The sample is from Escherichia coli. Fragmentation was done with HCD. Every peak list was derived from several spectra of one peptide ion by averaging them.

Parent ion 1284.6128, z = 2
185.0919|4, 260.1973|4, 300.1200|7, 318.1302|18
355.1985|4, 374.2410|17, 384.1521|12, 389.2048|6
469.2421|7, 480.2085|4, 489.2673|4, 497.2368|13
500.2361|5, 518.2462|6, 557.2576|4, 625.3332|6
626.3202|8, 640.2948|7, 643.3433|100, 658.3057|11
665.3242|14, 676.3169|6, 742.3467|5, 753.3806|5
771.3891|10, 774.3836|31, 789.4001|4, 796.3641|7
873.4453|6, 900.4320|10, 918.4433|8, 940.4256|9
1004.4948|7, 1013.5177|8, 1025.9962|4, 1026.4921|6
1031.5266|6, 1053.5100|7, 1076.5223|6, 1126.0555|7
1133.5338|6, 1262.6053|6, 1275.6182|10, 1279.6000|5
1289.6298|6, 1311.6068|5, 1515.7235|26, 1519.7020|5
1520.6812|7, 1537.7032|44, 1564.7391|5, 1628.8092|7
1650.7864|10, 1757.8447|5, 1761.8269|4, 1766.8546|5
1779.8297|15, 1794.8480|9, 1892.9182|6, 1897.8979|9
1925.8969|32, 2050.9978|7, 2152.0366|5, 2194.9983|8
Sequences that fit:
1. TTDVTGTIELPEGVEMVMPGDNIK plus a sodium ion in place of a proton (+21.982 Da), site not determined (0.99)
Peak identities: 643.3433 (y_6); 1925.8969 (b_18); 774.3836 (y_7); 1515.7235 (y_14); 318.1302 (b_3); 374.2410 (y_3); 1779.8297 (y_16); 497.2368 (internal PGDNI); 384.1521 (internal PGDN); 658.3057 (b_7-H2O); 1275.6182 (parent-H2O++); 771.3891 (b_8-H2O); 1897.8979 (a_18); 1794.8480 (b_17); 940.4256 (b_9); 2194.9983 (b_21); 626.3202 (y_6-NH3); 1004.4948 (y_9); 1126.0555 (y_21++); 1628.8092 (y_15); 300.1200 (b_3-H2O); 1053.5100 (b_10); 2050.9978 (y_19); 1026.4921 (y_19++ M+1); 873.4453 (y_8); 625.3332 (y_6-H2O); 1892.9182 (y_17); 1289.6298 (y_12); 676.3169 (b_7); 518.2462 (b_5); 1133.5338 (y_10); 1076.5223 (y_20++); 1564.7391 (b_15); 1279.6000 (b_12); 2152.0366 (y_20); 1766.8546 (a_17); 500.2361 (b_5-H2O); 789.4001 (b_8); 260.1973 (y_2); 557.2576 (b_6-H2O); 489.2673 (y_4); 185.0919 (b_2-H2O); 1025.9962 (y_19++); 1761.8269 (y_16-H2O)